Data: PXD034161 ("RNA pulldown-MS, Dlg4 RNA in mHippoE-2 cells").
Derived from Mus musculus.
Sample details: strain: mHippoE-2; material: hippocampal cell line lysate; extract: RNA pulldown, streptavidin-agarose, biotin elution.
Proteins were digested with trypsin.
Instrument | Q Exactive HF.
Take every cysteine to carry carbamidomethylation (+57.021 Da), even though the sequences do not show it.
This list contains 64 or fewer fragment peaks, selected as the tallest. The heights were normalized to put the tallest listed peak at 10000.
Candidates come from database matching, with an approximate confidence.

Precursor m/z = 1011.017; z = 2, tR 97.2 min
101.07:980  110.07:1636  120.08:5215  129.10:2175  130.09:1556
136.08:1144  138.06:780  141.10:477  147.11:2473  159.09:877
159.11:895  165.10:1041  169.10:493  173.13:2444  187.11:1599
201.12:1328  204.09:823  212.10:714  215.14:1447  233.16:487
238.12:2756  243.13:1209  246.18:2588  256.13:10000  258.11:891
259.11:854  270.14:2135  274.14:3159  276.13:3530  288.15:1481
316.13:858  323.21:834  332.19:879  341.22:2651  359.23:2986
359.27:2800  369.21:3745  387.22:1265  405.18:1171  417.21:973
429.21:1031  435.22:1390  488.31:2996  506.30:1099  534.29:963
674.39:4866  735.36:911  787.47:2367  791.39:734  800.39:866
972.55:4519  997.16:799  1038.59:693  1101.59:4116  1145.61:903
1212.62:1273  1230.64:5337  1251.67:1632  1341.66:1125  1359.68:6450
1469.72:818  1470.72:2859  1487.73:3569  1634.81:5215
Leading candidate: VSSIFQEEEGQIWELVK
Confidence: 0.99
Lower-ranked matches: none
Mods: none
Molecular formula: C92H141N21O30
Backbone bonds with an ion: 14 of 16
Source protein: Nestin (Nes, Q6P5H2)
Precursor neutral mass: 2020.019 Da
Stretches of unproven order: V1-S2, G10-Q11
Peak identities:
- immonium Q, 101.07
- immonium F, 120.08
- y(1)-H2O, 129.10
- y(1)-NH3, 130.09
- y(1), 147.11
- immonium W, 159.09
- a(2), 159.11
- b(2)-H2O, 169.10
- SI-CO internal, 173.13
- b(2), 187.11
- SI internal, 201.12
- EL-CO internal, 215.14
- EL internal, 243.13
- y(2), 246.18
- b(3)-H2O, 256.13
- QE internal, 258.11
- SSI-H2O internal, 270.14
- b(3), 274.14
- FQ internal, 276.13
- SSI internal, 288.15
- WE internal, 316.13
- a(4), 359.23
- y(3), 359.27
- b(4)-H2O, 369.21
- b(4), 387.22
- FQE internal, 405.18
- IWE internal, 429.21
- SSIF internal, 435.22
- y(4), 488.31
- a(5), 506.30
- b(5), 534.29
- y(5), 674.39
- y(12)-H2O(2+), 735.36
- y(6), 787.47
- b(7), 791.39
- y(8), 972.55
- y(9), 1101.59
- y(10)-H2O, 1212.62
- y(10), 1230.64
- y(11)-H2O, 1341.66
- y(11), 1359.68
- y(12)-H2O, 1469.72
- y(12)-NH3, 1470.72
- y(12), 1487.73
- y(13), 1634.81